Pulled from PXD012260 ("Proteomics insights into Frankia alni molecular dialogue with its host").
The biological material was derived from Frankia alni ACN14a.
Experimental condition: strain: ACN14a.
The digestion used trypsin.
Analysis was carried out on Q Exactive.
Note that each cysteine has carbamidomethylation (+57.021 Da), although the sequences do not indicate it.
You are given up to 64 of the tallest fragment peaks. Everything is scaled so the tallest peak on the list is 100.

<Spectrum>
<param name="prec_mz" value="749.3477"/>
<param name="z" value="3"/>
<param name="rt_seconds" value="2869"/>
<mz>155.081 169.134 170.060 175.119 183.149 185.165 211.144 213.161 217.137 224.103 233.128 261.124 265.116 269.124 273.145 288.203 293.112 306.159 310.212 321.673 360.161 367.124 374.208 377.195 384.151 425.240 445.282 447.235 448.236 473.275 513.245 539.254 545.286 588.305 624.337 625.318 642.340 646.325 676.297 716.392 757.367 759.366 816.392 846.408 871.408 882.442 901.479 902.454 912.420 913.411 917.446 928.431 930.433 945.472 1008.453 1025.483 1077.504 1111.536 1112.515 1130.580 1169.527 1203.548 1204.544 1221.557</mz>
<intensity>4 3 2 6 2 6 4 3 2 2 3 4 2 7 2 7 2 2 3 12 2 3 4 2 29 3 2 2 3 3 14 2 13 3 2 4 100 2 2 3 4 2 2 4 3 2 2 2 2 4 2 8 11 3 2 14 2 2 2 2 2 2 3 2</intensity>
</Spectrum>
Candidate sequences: {"YPLVDGNGNFGSPGNDPPAAMR": "99%"}
PTMs: none
Intensity explained: 85%
Bond coverage: 19 of 21
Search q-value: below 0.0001
Source protein: DNA gyrase subunit A (gyrA, Q0RUP1)
Explained peaks: 642.340 y6 | 384.151 PGND internal | 1025.483 y10 | 513.245 y10^2 | 545.286 y5 | 321.673 y6^2 | 930.433 b9 | 928.431 y9 | 269.124 PGN internal | 175.119 y1 | 185.165 LV-CO internal | 155.081 PG internal | 625.318 y6-NH3 | 757.367 y7 | 211.144 PL internal | 374.208 b3 | 261.124 b2 | 913.411 b9-NH3 | 473.275 b4 | 588.305 b5 | 213.161 LV internal | 425.240 PLVD internal | 233.128 a2 | 310.212 PLV internal | 448.236 y4 | 1204.544 b12-H2O iso1 | 871.408 y8 | 759.366 b7 | 377.195 y3 | 183.149 PL-CO internal | 306.159 y2 | 1203.548 b12-H2O | 273.145 y5^2 | 912.420 b9-H2O | 816.392 b8 | 1221.557 b12 | 1169.527 y12 | 1008.453 y10-NH3 | 1077.504 b10 | 445.282 a4 | 1112.515 y11